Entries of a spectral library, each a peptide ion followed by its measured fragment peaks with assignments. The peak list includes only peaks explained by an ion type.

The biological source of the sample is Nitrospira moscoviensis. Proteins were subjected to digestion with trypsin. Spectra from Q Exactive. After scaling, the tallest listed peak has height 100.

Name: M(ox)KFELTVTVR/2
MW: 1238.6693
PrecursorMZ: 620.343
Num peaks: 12
86.097 100 immonium L/I
102.056 10 immonium E
112.087 6 immonium R-NH3
120.081 25 immonium F
175.119 28 y1
212.139 15 b2-CH4SO
276.137 10 b2
423.206 5 b3
575.346 9 y5
688.432 10 y6
817.479 13 y7
964.548 23 y8
Match confidence: 0.99

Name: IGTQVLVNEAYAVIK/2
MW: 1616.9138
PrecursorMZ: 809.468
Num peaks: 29
129.103 100 y1-H2O
130.087 18 y1-NH3
136.076 48 immonium Y
147.113 29 y1
171.113 26 b2
185.166 23 internal VL-CO
200.140 14 internal QV-CO
212.104 13 internal TQ-H2O
213.160 17 internal VL
228.134 20 internal QV
230.114 39 internal TQ
254.151 17 b3-H2O
260.197 26 y2
269.125 26 internal GTQ-H2O
287.136 29 internal GTQ
315.131 21 internal NEA
359.267 12 y3
382.211 21 b4-H2O
386.205 23 internal GTQV
400.218 18 b4
430.305 20 y4
471.296 14 a5
481.279 14 b5-H2O
499.289 15 b5
593.370 12 y5
907.493 29 y8
1006.558 25 y9
1119.642 34 y10
1218.709 13 y11
Match confidence: 0.99

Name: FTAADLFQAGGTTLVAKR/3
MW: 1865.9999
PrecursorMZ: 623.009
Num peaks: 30
143.082 11 internal AA
145.098 13 internal TA-CO
173.092 16 internal TA
175.119 48 y1
201.124 19 internal DL-CO
221.129 80 a2
229.118 13 internal DL
231.113 76 b2-H2O
249.124 31 b2
258.109 57 internal AAD
261.161 10 internal LF
276.135 29 internal FQ
300.156 19 internal ADL
302.150 36 b3-H2O
371.193 14 internal AADL
374.251 30 y3
473.322 25 y4
542.318 14 y11-H2O 2+
542.813 17 y11-NH3 2+
586.406 13 y5
601.298 16 b6-H2O
624.860 13 y12 2+
687.456 19 y6
788.510 10 y7
845.526 24 y8
902.543 100 y9
973.581 95 y10
1084.611 15 y11-NH3
1101.640 49 y11
1248.711 18 y12
Match confidence: 0.99

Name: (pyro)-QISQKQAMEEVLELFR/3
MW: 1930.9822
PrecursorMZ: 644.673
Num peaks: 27
175.119 59 y1
197.130 20 a2
198.088 11 internal SQ-H2O
201.124 10 internal IS
215.140 14 internal LE-CO
216.099 17 internal SQ
225.124 12 b2
241.084 17 internal EE-H2O
243.134 30 internal LE
259.094 19 internal EE
261.091 11 internal ME
305.163 21 y2-NH3
312.157 15 b3
322.188 23 y2
418.250 10 y3-NH3
422.203 10 b4-H2O
435.273 42 y3
546.309 11 y4-H2O
564.315 72 y4
677.399 100 y5
696.375 19 b6
750.383 9 b7-NH3
767.410 35 b7
776.471 40 y6
905.512 40 y7
1034.562 22 y8
1156.536 10 b10
Match confidence: 0.99

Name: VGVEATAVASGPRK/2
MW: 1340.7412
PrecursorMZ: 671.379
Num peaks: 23
129.103 56 a2
157.097 71 b2
173.092 10 internal AT
201.087 9 internal EA
201.124 9 internal VE-CO
229.119 32 internal VE
256.166 49 b3
286.140 38 internal GVE
300.156 14 internal VEA
357.177 33 internal GVEA
357.215 9 a4
385.208 15 b4
457.291 23 y4
539.282 10 b6-H2O
544.319 46 y5
615.359 95 y6
621.841 11 y13 2+
714.426 69 y7
785.464 90 y8
886.512 100 y9
957.549 89 y10
1086.594 68 y11
1242.669 10 y13
Match confidence: 0.99

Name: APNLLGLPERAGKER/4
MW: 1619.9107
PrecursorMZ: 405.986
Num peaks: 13
175.119 45 y1
283.142 14 b3
325.188 13 internal PNL
358.713 13 y6 2+
368.230 8 a4
396.224 9 b4
423.233 13 y7 2+
463.246 19 y8-NH3 2+
471.760 100 y8 2+
549.304 9 b6-NH3
556.812 19 y10 2+
560.313 9 y5
566.330 11 b6
Match confidence: 0.99